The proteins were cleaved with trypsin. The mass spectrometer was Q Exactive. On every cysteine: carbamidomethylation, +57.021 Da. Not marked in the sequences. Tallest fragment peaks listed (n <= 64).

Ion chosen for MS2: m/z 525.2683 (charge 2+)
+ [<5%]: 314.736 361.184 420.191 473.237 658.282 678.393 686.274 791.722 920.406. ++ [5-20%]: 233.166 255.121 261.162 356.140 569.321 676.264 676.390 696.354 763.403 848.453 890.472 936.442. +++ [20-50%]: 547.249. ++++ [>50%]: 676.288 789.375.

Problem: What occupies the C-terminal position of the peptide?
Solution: R, arginine.

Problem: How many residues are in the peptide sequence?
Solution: Length: 9 residues.

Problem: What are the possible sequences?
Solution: LFIEADADR
P(correct): 0.99

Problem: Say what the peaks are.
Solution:
- a_2, 233.166
- b_2, 261.162
- y_3, 361.184
- y_5, 547.249
- y_6-H2O, 658.282
- y_6, 676.288
- y_7, 789.375
- y_8, 936.442

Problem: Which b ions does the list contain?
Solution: b2.

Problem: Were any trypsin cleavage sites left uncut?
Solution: None were missed.

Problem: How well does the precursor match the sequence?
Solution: The deviation from the calculated m/z of 525.2667 is +3.0 ppm.

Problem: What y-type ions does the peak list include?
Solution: y3, y5, y6, y7 and y8.